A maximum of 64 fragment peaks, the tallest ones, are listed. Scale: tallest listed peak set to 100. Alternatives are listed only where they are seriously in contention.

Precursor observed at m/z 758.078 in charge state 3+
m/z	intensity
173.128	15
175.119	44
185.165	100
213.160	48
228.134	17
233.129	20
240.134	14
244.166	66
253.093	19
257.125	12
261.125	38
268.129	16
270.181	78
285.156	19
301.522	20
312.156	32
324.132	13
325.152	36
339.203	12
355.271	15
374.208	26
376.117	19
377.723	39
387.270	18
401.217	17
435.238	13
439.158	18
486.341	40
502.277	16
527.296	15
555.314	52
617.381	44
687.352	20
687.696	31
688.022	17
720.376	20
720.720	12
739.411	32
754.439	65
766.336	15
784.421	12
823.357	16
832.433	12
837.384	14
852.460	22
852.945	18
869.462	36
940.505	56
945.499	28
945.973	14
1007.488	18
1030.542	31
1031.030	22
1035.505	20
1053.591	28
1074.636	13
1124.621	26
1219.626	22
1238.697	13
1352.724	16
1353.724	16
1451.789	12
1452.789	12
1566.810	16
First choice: IVGIGEHDVDLALADHMVVLR
Est. probability: 99%
Elemental formula: C100H166N28O30S | Theoretical neutral mass: 2271.2045 Da | Share of listed intensity explained: 56% | Observed mass: 2271.212 Da
Fragment assignments:
173.128	15	unknown
175.119	44	y1
185.165	100	a2
213.160	48	b2
228.134	17	internal GIG
233.129	20	unknown
240.134	14	unknown
244.166	66	unknown
253.093	19	internal HD
257.125	12	unknown
261.125	38	unknown
268.129	16	unknown
270.181	78	b3
285.156	19	unknown
301.522	20	unknown
312.156	32	unknown
324.132	13	internal GEH
325.152	36	unknown
339.203	12	unknown
355.271	15	unknown
374.208	26	unknown
376.117	19	unknown
377.723	39	y6++
387.270	18	y3
401.217	17	unknown
435.238	13	y7++
439.158	18	internal GEHD
486.341	40	y4
502.277	16	unknown
527.296	15	y9++
555.314	52	unknown
617.381	44	y5
687.352	20	unknown
687.696	31	unknown
688.022	17	unknown
720.376	20	y20+++
720.720	12	unknown
739.411	32	unknown
754.439	65	y6
766.336	15	unknown
784.421	12	unknown
823.357	16	unknown
832.433	12	unknown
837.384	14	unknown
852.460	22	y15++
852.945	18	unknown
869.462	36	y7
940.505	56	y8
945.499	28	y17++
945.973	14	unknown
1007.488	18	unknown
1030.542	31	y19++
1031.030	22	unknown
1035.505	20	b10
1053.591	28	y9
1074.636	13	unknown
1124.621	26	y10
1219.626	22	b12
1238.697	13	unknown
1352.724	16	y12
1353.724	16	y12 iso1
1451.789	12	y13
1452.789	12	y13 iso1
1566.810	16	y14

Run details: Species: Streptomyces peucetius subsp. caesius. Enzyme used for proteolysis: trypsin. The measurements used Q Exactive HF as the mass spectrometer and HCD for fragmentation.